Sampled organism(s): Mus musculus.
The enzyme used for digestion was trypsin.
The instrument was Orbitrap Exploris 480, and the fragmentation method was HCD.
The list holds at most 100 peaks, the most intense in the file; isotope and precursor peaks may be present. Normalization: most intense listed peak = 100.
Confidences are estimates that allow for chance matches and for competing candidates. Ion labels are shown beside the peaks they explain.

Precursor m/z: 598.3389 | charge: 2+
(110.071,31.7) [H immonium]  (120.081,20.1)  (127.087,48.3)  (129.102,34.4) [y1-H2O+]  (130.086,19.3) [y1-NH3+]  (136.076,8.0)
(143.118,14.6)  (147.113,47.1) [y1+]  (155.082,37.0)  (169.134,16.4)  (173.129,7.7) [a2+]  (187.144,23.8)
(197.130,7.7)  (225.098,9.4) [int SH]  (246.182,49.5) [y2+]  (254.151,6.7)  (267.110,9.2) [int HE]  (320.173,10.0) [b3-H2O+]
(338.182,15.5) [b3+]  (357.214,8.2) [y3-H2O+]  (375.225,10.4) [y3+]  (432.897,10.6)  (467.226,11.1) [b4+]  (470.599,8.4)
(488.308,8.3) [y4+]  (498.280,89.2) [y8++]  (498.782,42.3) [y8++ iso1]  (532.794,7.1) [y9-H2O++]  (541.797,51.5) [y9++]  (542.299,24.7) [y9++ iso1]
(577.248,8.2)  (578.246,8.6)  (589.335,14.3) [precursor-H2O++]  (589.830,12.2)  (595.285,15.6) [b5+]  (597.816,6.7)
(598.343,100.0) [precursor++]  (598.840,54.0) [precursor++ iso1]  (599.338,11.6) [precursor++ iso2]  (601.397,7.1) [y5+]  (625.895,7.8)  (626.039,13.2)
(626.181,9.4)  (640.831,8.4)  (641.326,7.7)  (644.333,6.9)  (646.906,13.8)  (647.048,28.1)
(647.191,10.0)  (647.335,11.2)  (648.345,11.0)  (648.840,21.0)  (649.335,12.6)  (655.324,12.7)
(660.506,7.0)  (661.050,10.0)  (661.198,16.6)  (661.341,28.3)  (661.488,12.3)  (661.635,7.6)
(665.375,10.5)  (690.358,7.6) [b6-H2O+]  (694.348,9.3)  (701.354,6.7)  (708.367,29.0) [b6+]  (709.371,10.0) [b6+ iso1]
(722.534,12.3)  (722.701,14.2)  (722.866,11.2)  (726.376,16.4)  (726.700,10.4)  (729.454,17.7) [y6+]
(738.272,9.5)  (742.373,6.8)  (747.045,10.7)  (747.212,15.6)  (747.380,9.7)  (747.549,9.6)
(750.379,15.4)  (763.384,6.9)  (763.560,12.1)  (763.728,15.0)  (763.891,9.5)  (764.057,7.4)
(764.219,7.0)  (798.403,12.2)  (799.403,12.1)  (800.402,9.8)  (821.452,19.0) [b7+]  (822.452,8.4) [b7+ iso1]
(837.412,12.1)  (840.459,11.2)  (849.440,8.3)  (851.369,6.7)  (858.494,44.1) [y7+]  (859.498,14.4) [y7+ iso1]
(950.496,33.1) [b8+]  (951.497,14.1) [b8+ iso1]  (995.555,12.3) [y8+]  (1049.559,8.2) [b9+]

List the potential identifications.
LSHEQLLEVK
Reliability: 0.99
Other possibilities: none found

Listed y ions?
y1, y2, y3, y4, y5, y6, y7, y8 and y9.

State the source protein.
Hexokinase-2 (Hk2, O08528), residues 479 to 488.